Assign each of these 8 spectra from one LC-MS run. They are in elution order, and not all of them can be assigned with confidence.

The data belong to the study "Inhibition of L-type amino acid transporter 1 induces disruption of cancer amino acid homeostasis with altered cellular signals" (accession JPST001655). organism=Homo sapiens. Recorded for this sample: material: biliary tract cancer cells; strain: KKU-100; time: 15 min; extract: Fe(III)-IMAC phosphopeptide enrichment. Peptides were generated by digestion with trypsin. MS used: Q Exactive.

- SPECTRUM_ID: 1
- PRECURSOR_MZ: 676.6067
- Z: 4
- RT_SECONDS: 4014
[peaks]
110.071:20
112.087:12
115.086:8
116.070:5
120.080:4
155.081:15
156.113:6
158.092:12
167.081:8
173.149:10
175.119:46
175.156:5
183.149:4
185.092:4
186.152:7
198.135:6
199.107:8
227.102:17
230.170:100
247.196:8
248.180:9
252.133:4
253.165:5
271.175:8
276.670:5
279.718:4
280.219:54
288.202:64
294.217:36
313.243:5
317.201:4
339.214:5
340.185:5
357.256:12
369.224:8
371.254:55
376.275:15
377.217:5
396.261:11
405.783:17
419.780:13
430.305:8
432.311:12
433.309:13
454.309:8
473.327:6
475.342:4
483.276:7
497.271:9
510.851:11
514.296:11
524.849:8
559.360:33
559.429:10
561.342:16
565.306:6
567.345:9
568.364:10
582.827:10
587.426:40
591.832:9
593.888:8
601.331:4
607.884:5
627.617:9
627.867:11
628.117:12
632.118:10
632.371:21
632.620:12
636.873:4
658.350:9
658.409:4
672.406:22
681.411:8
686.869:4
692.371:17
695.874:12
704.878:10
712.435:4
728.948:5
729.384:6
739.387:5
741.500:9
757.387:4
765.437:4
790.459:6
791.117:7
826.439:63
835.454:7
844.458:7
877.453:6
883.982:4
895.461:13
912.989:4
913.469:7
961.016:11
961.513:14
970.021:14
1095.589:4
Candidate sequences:
* (+229.16)-K(+229.16)PGPPLS(+79.97)PEIRS(+79.97)PAGSPELR (confident, 99%)
Intensity explained: 49%
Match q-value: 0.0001
From protein: Chromosome alignment-maintaining phosphoprotein 1 (CHAMP1, Q96JM3)
Fragment assignments: Imm-R-NH3 = 112.09 | y1-NH3+ = 158.09 | y1+ = 175.12 | tag ion = 230.17 | int(PGP) = 252.13 | y2-NH3+ = 271.18 | y2+ = 288.20 | b1++ = 294.22 | int(PEI) = 340.19 | b3++ = 371.25 | b4++ = 419.78 | y4-NH3+ = 497.27 | y4+ = 514.30 | b6++ = 524.85 | b7-H3PO4++ = 559.36 | a1+ = 559.43 | y11-H3PO4++ = 582.83 | b1+ = 587.43 | y5+ = 601.33 | b8-H3PO4++ = 607.88 | y6+ = 658.35 | b9-H3PO4++ = 672.41 | y13-H3PO4++ = 695.87 | b10-H3PO4++ = 728.95 | y7+ = 729.38 | b3+ = 741.50 | y8+ = 826.44 | y9-H3PO4+ = 895.46

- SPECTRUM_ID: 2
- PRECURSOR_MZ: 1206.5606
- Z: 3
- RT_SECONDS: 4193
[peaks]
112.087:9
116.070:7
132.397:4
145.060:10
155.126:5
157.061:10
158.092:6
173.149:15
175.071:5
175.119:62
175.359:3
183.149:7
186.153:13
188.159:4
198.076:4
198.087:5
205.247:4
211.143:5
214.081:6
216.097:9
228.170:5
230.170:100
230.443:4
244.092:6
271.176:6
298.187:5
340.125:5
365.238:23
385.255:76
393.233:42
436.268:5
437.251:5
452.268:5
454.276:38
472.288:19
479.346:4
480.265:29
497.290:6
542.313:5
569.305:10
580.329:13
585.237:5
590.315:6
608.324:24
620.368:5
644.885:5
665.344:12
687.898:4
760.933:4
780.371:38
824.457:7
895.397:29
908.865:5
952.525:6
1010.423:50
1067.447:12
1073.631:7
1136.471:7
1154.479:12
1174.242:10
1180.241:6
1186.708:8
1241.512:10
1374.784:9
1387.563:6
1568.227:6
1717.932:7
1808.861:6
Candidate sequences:
* (+229.16)-YSQGDDDGSSSSGGSSVAGSQSTLFK(+229.16)DS(+79.97)PLR (confident, 98%)
Intensity explained: 79%
From protein: SUN domain-containing protein 2 (SUN2, Q9UH99)
Fragment assignments: Imm-R-NH3 = 112.09 | int(GS) = 145.06 | int(SS-H2O) = 157.06 | y1-NH3+ = 158.09 | int(SS) = 175.07 | y1+ = 175.12 | int(PL-CO) = 183.15 | int(SQ-H2O) = 198.09 | int(PL) = 211.14 | int(SQ) = 216.10 | tag ion = 230.17 | y2-NH3+ = 271.18 | a1+ = 365.24 | y3+ = 385.26 | b1+ = 393.23 | a2+ = 452.27 | y4-H3PO4+ = 454.28 | b2+ = 480.27 | y5-H3PO4+ = 569.31 | a3+ = 580.33 | b3-H2O+ = 590.32 | b3+ = 608.32 | b4+ = 665.34 | y10-H3PO4++ = 687.90 | b5+ = 780.37 | b6+ = 895.40 | y16-H3PO4++ = 952.53 | b7+ = 1010.42 | b8+ = 1067.45 | y7-H3PO4+ = 1073.63 | b9-H2O+ = 1136.47 | b9+ = 1154.48 | y8-H3PO4+ = 1186.71 | b10+ = 1241.51 | y10-H3PO4+ = 1374.78 | b28-H3PO4++ = 1568.23 | y14-H3PO4+ = 1717.93

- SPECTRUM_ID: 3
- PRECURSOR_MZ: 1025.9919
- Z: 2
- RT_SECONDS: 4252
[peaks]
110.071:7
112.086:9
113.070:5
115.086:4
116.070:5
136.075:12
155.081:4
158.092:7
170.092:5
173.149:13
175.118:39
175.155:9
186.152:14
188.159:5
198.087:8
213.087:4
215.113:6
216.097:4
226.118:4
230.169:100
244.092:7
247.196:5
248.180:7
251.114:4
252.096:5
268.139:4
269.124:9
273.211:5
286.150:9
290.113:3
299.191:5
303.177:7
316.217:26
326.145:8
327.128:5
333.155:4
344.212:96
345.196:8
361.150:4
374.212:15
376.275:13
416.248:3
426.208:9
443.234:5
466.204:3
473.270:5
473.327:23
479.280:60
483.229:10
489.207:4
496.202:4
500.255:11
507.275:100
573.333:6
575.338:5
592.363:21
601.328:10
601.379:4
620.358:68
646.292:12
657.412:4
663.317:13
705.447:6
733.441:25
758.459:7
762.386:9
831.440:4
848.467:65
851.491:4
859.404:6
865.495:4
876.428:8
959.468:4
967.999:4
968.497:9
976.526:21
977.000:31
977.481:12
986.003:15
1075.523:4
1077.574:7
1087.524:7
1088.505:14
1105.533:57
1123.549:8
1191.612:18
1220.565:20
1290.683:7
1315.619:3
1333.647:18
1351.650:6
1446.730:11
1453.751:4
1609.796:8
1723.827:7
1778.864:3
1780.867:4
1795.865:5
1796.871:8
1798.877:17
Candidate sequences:
* (+229.16)-NYILDQTNVYGS(+79.97)AQR (confident, 99%)
Intensity explained: 70%
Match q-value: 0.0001
From protein: Heterogeneous nuclear ribonucleoprotein U-like protein 1 (HNRNPUL1, Q9BUJ2)
Fragment assignments: Imm-R-NH3 = 112.09 | Imm-Y = 136.08 | y1-NH3+ = 158.09 | y1+ = 175.12 | int(TN-H2O) = 198.09 | int(TN) = 216.10 | tag ion = 230.17 | int(DQ) = 244.09 | y2-NH3+ = 286.15 | y2+ = 303.18 | a1+ = 316.22 | b1+ = 344.21 | y3+ = 374.21 | y4-H3PO4+ = 443.23 | a2+ = 479.28 | y5-H3PO4+ = 500.26 | b2+ = 507.28 | a3+ = 592.36 | b3+ = 620.36 | y6-H3PO4+ = 663.32 | a4+ = 705.45 | b4+ = 733.44 | y7-H3PO4+ = 762.39 | b5-NH3+ = 831.44 | b5+ = 848.47 | y8-H3PO4+ = 876.43 | b6+ = 976.53 | precursor-H3PO4++ = 977.00 | y9-H3PO4+ = 977.48 | b7+ = 1077.57 | y10-H3PO4+ = 1105.53 | b8+ = 1191.61 | y11-H3PO4+ = 1220.57 | b9+ = 1290.68 | y12-H3PO4+ = 1333.65 | y13-H3PO4+ = 1446.73 | b10+ = 1453.75 | y14-H3PO4+ = 1609.80

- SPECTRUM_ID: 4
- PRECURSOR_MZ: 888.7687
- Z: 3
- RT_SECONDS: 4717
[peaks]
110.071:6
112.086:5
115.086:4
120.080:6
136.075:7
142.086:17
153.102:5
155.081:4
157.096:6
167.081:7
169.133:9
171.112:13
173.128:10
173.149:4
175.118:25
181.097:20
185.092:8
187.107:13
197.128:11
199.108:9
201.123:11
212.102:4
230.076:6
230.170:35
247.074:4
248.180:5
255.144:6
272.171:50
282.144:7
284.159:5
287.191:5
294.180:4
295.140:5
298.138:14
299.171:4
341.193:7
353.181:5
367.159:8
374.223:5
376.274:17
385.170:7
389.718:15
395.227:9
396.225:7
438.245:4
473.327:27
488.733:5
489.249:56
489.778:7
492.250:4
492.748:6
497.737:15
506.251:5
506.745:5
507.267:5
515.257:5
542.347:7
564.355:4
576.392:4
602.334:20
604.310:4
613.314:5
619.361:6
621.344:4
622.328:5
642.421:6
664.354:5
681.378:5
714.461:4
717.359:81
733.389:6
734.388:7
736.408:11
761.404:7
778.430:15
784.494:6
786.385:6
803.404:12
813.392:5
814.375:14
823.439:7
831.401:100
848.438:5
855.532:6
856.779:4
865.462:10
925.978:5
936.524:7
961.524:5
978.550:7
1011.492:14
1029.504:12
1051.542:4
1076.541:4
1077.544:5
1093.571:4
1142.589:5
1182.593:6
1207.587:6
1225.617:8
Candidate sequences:
* (+229.16)-GSDIDNPTLTVMDISPPSRS(+79.97)PR (fairly confident, 95%)
Intensity explained: 63%
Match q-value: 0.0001
From protein: Mitogen-activated protein kinase kinase kinase 2 (MAP3K2, Q9Y2U5)
Fragment assignments: Imm-R-NH3 = 112.09 | int(SP-CO) = 157.10 | int(SP-H2O) = 167.08 | int(PT-CO) = 171.11 | int(TV-CO) = 173.13 | y1+ = 175.12 | int(PT-H2O) = 181.10 | int(SP) = 185.09 | int(PT) = 199.11 | int(TV) = 201.12 | int(NP) = 212.10 | int(DN) = 230.08 | tag ion = 230.17 | int(MD) = 247.07 | y2-NH3+ = 255.14 | y2+ = 272.17 | int(SPP) = 282.14 | b1+ = 287.19 | y4++ = 298.14 | y3-H3PO4+ = 341.19 | b2+ = 374.22 | y7-H3PO4++ = 389.72 | int(ISPP) = 395.23 | int(PPSR) = 438.25 | b3+ = 489.25 | y9-H3PO4++ = 489.78 | b4+ = 602.33 | y6-H3PO4+ = 681.38 | b5+ = 717.36 | y7-H3PO4+ = 778.43 | a6+ = 803.40 | b6-H2O+ = 813.39 | b6-NH3+ = 814.38 | b6+ = 831.40 | y8-H3PO4+ = 865.46 | y9-H3PO4+ = 978.55 | b8-H2O+ = 1011.49 | b8+ = 1029.50 | y10-H3PO4+ = 1093.57 | b9+ = 1142.59 | b10-H2O+ = 1225.62

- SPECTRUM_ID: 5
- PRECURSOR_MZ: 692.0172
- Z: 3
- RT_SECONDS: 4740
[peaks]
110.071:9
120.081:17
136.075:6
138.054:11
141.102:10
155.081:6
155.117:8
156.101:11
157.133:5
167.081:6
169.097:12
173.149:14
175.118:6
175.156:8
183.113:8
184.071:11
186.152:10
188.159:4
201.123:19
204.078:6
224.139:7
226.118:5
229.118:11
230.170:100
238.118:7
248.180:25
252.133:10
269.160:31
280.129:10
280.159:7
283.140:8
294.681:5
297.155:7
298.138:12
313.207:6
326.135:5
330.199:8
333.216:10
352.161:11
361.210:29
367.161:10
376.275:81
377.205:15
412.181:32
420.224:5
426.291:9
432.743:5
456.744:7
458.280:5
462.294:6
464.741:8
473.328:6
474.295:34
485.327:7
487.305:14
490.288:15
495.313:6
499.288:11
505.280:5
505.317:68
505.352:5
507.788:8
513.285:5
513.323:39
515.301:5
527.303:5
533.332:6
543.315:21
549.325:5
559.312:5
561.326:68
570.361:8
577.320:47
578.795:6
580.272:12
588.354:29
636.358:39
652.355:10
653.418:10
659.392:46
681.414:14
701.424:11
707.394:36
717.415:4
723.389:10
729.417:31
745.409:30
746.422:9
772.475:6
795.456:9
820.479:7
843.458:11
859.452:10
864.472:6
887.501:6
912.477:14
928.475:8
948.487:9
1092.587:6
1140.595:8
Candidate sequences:
* (+229.16)-M(+15.99)LSPANS(+79.97)LDIAMEK(+229.16) (fairly confident, 90%)
* (+229.16)-MLSPANS(+79.97)LDIAM(+15.99)EK(+229.16) (doubtful, 5%)
Intensity explained: 39%
From protein: Zinc finger protein 40 (HIVEP1, P15822)
Fragment assignments under the best match: tag ion = 230.17 | int(PAN) = 283.14 | y1+ = 376.28 | b1+ = 377.21 | b2-CH4SO+ = 426.29 | a2+ = 462.29 | y2-H2O+ = 487.31 | b2+ = 490.29 | y2+ = 505.32 | b3-CH4SO+ = 513.32 | a3+ = 549.33 | b3-H2O+ = 559.31 | b3+ = 577.32 | y3+ = 636.36 | b5-CH4SO+ = 681.41 | y4+ = 707.39 | a5+ = 717.42 | b5+ = 745.41 | b6-CH4SO+ = 795.46 | y5+ = 820.48 | b6+ = 859.45 | b7-H3PO4+ = 928.48

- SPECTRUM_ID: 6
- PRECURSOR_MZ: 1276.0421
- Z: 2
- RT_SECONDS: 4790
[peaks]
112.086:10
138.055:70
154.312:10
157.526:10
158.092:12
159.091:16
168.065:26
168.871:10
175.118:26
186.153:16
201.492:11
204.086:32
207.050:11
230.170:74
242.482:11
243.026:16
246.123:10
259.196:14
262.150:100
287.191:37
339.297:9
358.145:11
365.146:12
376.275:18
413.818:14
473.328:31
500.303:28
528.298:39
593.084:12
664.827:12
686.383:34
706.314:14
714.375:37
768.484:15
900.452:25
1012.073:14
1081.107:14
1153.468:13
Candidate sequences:
* (+229.16)-GPGSWWTS(+79.97)TESLC(+57.02)SNASGDSR (doubtful, 30%)
* (+229.16)-GPGSWWT(+79.97)STESLC(+57.02)SNASGDSR (doubtful, 25%)
* (+229.16)-GPGSWWTST(+79.97)ESLC(+57.02)SNASGDSR (doubtful, 15%)
* (+229.16)-GPGSWWTSTESLC(+57.02)S(+79.97)NASGDSR (doubtful, 10%)
* something unlisted (doubtful, 20%)
Fragment assignments under the best match: Imm-R-NH3 = 112.09 | y1-NH3+ = 158.09 | Imm-W = 159.09 | y1+ = 175.12 | tag ion = 230.17 | a1+ = 259.20 | y2+ = 262.15 | b1+ = 287.19 | a4+ = 500.30 | b4+ = 528.30 | a5+ = 686.38 | y7+ = 706.31 | b5+ = 714.38 | b6+ = 900.45

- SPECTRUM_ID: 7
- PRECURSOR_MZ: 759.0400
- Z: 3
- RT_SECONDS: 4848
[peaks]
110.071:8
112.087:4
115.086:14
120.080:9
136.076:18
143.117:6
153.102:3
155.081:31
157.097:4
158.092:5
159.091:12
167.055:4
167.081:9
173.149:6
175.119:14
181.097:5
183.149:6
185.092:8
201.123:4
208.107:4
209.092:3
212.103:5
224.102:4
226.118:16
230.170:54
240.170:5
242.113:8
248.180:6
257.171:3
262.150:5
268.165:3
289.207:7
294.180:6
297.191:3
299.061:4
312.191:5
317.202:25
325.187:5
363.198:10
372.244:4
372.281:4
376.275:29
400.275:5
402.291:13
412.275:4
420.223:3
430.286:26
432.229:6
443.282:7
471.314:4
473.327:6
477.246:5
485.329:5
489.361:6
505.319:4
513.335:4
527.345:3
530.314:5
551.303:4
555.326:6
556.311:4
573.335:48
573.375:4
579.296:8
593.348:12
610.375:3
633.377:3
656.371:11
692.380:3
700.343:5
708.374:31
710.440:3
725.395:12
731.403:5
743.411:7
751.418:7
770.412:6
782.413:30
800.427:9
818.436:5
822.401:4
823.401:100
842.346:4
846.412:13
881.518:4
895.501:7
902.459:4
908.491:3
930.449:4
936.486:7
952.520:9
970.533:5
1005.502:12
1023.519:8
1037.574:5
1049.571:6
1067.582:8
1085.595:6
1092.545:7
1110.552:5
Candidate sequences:
* (+229.16)-SIYDDISSPGLGST(+79.97)PLTSR (fairly confident, 85%)
* (+229.16)-SIYDDISSPGLGS(+79.97)TPLTSR (doubtful, 10%)
Intensity explained: 58%
From protein: Nucleoporin NUP35 (NUP35, Q8NFH5)
Fragment assignments under the best match: Imm-R-NH3 = 112.09 | Imm-Y = 136.08 | int(PG) = 155.08 | int(SP-CO) = 157.10 | y1-NH3+ = 158.09 | int(SP-H2O) = 167.08 | y1+ = 175.12 | int(SP) = 185.09 | int(IS) = 201.12 | int(SPG-H2O) = 224.10 | tag ion = 230.17 | int(SPG) = 242.11 | y2+ = 262.15 | int(PGL) = 268.17 | a1+ = 289.21 | int(PLT-H2O) = 294.18 | int(PLT) = 312.19 | b1+ = 317.20 | int(PGLG) = 325.19 | y3+ = 363.20 | a2+ = 402.29 | b2-H2O+ = 412.28 | b2+ = 430.29 | y5-H2O+ = 555.33 | y5-NH3+ = 556.31 | y5+ = 573.34 | b3+ = 593.35 | y6-H3PO4+ = 656.37 | b4+ = 708.37 | y8-H3PO4+ = 800.43 | b5+ = 823.40 | a6+ = 908.49 | b6+ = 936.49 | y10-H3PO4+ = 970.53 | b7-H2O+ = 1005.50 | b7+ = 1023.52 | y11-H3PO4+ = 1067.58 | b8-H2O+ = 1092.55 | b8+ = 1110.55

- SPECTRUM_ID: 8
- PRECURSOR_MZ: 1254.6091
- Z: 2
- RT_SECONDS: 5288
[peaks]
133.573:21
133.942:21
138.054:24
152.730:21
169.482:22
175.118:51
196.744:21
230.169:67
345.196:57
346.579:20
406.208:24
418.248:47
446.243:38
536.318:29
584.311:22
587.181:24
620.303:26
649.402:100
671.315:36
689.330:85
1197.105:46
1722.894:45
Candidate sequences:
* (+229.16)-DTSSS(+79.97)PTTGSTVQSVDLIFTR (leaning, 65%)
* (+229.16)-DTSSSPTTGSTVQS(+79.97)VDLIFTR (doubtful, 5%)
* something unlisted (doubtful, 30%)
Fragment assignments under the best match: y1+ = 175.12 | tag ion = 230.17 | b1+ = 345.20 | y3-NH3+ = 406.21 | a2+ = 418.25 | b2+ = 446.24 | y4+ = 536.32 | b4+ = 620.30 | y5+ = 649.40 | b5-H3PO4+ = 689.33